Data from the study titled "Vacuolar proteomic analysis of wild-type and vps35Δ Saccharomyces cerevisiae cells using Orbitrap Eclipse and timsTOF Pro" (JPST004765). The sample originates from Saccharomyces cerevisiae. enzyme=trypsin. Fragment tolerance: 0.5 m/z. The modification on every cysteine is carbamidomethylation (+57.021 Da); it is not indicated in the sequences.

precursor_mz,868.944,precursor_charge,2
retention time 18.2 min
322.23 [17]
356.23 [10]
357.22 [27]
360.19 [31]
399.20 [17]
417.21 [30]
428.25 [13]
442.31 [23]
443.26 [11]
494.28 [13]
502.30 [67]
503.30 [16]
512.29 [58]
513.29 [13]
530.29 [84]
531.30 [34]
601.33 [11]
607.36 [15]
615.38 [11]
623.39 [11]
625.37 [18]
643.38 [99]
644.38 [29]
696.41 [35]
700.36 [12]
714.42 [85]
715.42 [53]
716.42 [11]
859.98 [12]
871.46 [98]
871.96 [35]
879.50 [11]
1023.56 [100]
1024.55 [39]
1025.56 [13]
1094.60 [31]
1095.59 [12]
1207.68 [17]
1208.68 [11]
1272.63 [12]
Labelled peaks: 322.23 (y_2) | 360.19 (b_5) | 399.20 (b_6-H2O) | 417.21 (b_6) | 502.30 (a_7) | 512.29 (b_7-H2O or y_9²⁺) | 530.29 (b_7) | 531.30 (b_7 13C) | 615.38 (a_8) | 623.39 (y_5) | 625.37 (b_8-H2O) | 643.38 (b_8) | 644.38 (b_8 13C) | 696.41 (b_9-H2O) | 714.42 (b_9) | 859.98 (precursor-H2O²⁺) | 1023.56 (y_9) | 1024.55 (y_9 13C) | 1094.60 (y_10) | 1095.59 (y_10 13C) | 1207.68 (y_11) | 1208.68 (y_11 13C)
Best candidate: SSGGAGIIAPSTDSLTFR (highly likely, 90%)
Intensity explained: 68%
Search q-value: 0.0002
Protein: Low-affinity phosphate transporter PHO91 (PHO91, P27514)
Stretches of unproven order: S1-A5, P10-D13, S14-T16, F17-R18